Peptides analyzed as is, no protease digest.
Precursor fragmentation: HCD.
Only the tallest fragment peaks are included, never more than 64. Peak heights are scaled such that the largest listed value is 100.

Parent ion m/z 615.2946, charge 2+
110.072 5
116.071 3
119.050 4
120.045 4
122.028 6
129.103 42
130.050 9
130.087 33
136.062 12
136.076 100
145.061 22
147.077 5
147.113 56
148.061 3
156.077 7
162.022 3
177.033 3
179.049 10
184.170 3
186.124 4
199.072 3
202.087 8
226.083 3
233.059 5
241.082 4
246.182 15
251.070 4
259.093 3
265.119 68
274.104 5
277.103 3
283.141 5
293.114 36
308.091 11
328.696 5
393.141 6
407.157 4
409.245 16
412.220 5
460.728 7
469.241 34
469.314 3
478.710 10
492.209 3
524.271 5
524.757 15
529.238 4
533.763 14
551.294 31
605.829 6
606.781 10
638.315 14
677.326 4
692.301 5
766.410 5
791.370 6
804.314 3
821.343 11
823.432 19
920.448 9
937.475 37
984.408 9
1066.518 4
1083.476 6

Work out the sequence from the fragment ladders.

The precursor m/z of 615.2946 at charge 2+ translates to a neutral mass of 1228.575 Da.

Here is the y series, read from the C-terminus and starting from water plus a proton (19.018):
y1 147.113: +128.095 = K
y2 246.182: +99.069 = V
y3 409.245: +163.063 = Y
y4 524.271: +115.026 = D
y5 638.315: +114.044 = N
y6 766.410: +128.095 = K
y7 823.432: +57.022 = G
y8 937.475: +114.043 = N
y9 1066.518: +129.043 = E
Final y -> MH+: 163.06 = Y

Here is the b series, read from the N-terminus and starting from a proton (1.007):
b2 293.114: +292.107 = a gap consistent with E + Y
b3 407.157: +114.043 = N
b? 821.343: +414.186 = a gap of unknown composition
b? 984.408: +163.065 = Y
b? 1083.476: +99.068 = V
Last b ion to MH+ minus water: 128.10 = K

The matched sequence, YENGKNDYVK, has a theoretical mass of 1228.572 Da.

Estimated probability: 0.99
Annotated peaks: 129.103 = y1-H2O, 130.087 = y1-NH3, 136.076 = Imm-Y, 147.113 = y1, 186.124 = internal-GK, 246.182 = y2, 265.119 = a2, 293.114 = b2, 393.141 = internal-NDY, 407.157 = b3, 409.245 = y3, 412.220 = y7²⁺, 460.728 = y8-NH3²⁺, 469.241 = y8²⁺, 492.209 = internal-NDYV, 524.271 = y4, 524.757 = y9-H2O²⁺, 533.763 = y9²⁺, 606.781 = precursor-NH3²⁺, 638.315 = y5, 766.410 = y6, 804.314 = b7-NH3, 821.343 = b7, 823.432 = y7, 920.448 = y8-NH3, 937.475 = y8, 984.408 = b8, 1066.518 = y9, 1083.476 = b9